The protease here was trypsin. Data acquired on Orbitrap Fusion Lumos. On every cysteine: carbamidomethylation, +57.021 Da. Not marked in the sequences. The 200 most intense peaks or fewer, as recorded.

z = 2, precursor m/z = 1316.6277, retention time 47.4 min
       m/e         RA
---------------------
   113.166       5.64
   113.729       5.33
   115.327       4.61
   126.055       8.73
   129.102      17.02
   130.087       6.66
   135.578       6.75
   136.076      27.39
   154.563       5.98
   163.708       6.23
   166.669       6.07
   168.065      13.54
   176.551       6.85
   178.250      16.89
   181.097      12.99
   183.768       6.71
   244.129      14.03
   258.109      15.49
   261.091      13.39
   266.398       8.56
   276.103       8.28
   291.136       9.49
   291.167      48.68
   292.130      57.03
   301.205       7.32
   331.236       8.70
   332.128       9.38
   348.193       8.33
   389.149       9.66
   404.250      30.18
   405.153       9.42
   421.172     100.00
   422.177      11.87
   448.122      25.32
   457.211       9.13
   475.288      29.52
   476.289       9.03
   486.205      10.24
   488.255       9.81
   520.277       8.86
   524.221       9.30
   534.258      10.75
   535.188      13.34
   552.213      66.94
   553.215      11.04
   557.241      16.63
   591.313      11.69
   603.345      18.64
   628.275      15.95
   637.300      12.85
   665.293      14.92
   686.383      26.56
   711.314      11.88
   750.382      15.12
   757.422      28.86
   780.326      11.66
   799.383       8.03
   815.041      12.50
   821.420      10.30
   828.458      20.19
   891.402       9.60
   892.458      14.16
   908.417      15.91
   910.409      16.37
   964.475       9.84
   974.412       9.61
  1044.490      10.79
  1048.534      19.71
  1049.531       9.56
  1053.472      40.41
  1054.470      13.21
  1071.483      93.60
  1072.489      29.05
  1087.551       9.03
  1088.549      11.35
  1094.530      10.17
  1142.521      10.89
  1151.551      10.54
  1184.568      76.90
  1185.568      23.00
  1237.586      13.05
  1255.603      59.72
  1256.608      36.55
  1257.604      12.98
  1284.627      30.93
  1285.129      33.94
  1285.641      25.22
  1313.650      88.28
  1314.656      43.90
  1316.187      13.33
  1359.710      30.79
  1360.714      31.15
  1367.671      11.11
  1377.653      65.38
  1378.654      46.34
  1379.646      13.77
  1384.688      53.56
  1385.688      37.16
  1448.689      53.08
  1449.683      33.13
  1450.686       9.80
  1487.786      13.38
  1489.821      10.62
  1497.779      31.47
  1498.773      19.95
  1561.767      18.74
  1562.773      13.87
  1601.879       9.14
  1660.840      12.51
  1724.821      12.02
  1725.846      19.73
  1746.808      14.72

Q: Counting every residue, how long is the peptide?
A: It contains 23 residues.

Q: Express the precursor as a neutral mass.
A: 2631.241 Da, i.e. (m/z − 1.00728) × 2.

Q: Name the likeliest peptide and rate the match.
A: YQEMIDKYIAPEMQAAM[Oxidation]QAIGSK (secure)

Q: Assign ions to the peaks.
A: 129.102 y1-H2O, 130.087 y1-NH3, 136.076 immonium Y, 244.129 internal-DK, 258.109 internal-QE, 261.091 internal-EM, 276.103 internal-M[Oxidation]Q, 291.167 y3, 292.130 b2, 348.193 internal-YIA, 389.149 internal-QEM, 404.250 y4, 421.172 b3, 422.177 b3 isotope, 475.288 y5, 476.289 internal-KYIA, 486.205 internal-PEMQ, 488.255 internal-MIDK, 520.277 internal-IDKY, 524.221 a4, 535.188 b4-NH3, 552.213 b4, 553.215 b4 isotope, 557.241 internal-PEMQA, 603.345 y6, 628.275 internal-PEMQAA, 637.300 a5, 665.293 b5, 686.383 y7-CH4SO, 750.382 y7, 757.422 y8-CH4SO, 780.326 b6, 821.420 y8, 828.458 y9-CH4SO, 892.458 y9, 908.417 b7, 1053.472 b8-H2O, 1054.470 b8-H2O isotope, 1071.483 b8, 1072.489 b8 isotope, 1087.551 y11-CH4SO, 1088.549 y11-CH4SO isotope, 1151.551 y11, 1184.568 b9, 1185.568 b9 isotope, 1237.586 b10-H2O, 1255.603 b10, 1256.608 b10 isotope, 1257.604 b10 2nd isotope, 1284.627 p-CH4SO++, 1285.129 p-CH4SO++ isotope, 1285.641 p-CH4SO++ 2nd isotope, 1313.650 y13-CH4SO, 1314.656 y13-CH4SO isotope, 1377.653 y13, 1378.654 y13 isotope, 1379.646 y13 2nd isotope, 1384.688 y14-CH4SO, 1385.688 y14-CH4SO isotope, 1448.689 y14, 1449.683 y14 isotope, 1450.686 y14 2nd isotope, 1497.779 y15-CH4SO, 1498.773 y15-CH4SO isotope, 1561.767 y15, 1562.773 y15 isotope, 1660.840 y16-CH4SO

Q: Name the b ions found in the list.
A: b2, b3, b4, b5, b6, b7, b8, b9 and b10.

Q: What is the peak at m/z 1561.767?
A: m/z 1561.767 is identified as y15, representing the last 15 residues (IAPEMQAAMQAIGSK), charge 1+.